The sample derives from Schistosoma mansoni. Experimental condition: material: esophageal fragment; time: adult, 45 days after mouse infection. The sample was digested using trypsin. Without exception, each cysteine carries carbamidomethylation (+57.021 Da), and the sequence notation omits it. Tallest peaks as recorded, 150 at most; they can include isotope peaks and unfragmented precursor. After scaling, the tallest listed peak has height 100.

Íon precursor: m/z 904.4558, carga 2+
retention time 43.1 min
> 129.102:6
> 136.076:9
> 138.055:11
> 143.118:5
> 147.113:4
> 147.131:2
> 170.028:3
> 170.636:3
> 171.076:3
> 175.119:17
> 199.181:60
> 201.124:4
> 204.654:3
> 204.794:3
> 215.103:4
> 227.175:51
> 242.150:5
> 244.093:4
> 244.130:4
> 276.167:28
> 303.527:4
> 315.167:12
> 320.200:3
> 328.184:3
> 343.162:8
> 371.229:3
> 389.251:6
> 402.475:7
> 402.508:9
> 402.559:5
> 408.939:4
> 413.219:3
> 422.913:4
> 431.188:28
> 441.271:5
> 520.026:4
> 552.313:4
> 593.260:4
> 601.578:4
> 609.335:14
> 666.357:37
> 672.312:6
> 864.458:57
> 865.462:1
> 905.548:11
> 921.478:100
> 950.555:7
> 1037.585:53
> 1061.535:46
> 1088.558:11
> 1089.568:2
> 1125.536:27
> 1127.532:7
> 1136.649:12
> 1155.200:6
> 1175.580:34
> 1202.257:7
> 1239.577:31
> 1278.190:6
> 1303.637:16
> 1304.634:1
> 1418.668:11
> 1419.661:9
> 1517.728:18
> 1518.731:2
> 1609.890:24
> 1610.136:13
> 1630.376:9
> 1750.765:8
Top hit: IIVDQNGM[+15.9949]GPTGGYITR
Match confidence: near certain
Mods: oxidation on M8 | Calculated mass: 1806.8934 Da | Error: +2.0 ppm | Bond coverage: 12 of 16 | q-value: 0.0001 | Measured neutral mass: 1806.897 Da | Residues the ladder does not order: V3-D4, G7-M8, P10-T11
Assigned peaks: 921.478 (y9); 199.181 (a2); 864.458 (y8); 227.175 (b2); 1061.535 (y11-CH4SO); 666.357 (y6); 1175.580 (y12-CH4SO); 1239.577 (y12); 276.167 (y2); 1125.536 (y11); 1517.728 (y15-CH4SO); 175.119 (y1); 1303.637 (y13-CH4SO); 609.335 (y5); 1418.668 (y14-CH4SO); 136.076 (imm Y); 1419.661 (y14-CH4SO iso1); 343.162 (int. VDQ); 389.251 (y3); 441.271 (b4); 552.313 (y4); 215.103 (int. VD); 244.093 (int. DQ); 328.184 (int. IVD); 1518.731 (y15-CH4SO iso1); 865.462 (y8 iso1); 1304.634 (y13-CH4SO iso1)